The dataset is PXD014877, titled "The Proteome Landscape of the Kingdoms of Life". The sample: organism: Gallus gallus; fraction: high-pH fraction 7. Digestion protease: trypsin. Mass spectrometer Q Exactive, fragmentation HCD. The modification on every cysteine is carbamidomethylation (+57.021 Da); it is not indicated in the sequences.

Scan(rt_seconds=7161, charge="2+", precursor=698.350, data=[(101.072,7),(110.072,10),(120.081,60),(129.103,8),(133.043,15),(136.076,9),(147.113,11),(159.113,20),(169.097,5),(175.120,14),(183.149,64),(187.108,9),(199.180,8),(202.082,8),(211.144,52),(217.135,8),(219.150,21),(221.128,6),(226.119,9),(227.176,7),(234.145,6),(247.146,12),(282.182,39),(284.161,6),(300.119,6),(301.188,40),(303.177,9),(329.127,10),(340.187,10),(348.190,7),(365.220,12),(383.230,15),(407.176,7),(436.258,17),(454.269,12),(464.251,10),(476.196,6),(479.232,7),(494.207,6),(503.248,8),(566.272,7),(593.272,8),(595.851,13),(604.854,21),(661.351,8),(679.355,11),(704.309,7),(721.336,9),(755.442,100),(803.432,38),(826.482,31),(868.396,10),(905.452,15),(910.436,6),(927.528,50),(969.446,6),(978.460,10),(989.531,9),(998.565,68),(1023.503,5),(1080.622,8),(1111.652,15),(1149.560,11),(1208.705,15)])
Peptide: VFCSVPELYPGK, probability 0.99
Modified residues: only the fixed ones
Monoisotopic mass: 1394.6904 Da
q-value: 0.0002
Taxon: Gallus gallus
Cleavage: one end was not made by the enzyme
Order not shown by the fragments: V1-F2, P6-L8, P10-G11
Annotation: 120.081 [Imm-F] | 301.188 [y(3)] | 803.432 [y(7)] | 219.150 [a(2)] | 133.043 [Imm-C(cam)] | 247.146 [b(2)] | 147.113 [y(1)] | 1149.560 [y(10)] | 464.251 [y(4)] | 340.187 [int. PEL] | 187.108 [y(2)-NH3] | 989.531 [y(9)] | 136.076 [Imm-Y] | 593.272 [b(5)] | 503.248 [int. PELY] | 129.103 [y(1)-H2O] | 407.176 [b(3)] | 476.196 [b(4)-H2O] | 284.161 [y(3)-NH3] | 494.207 [b(4)]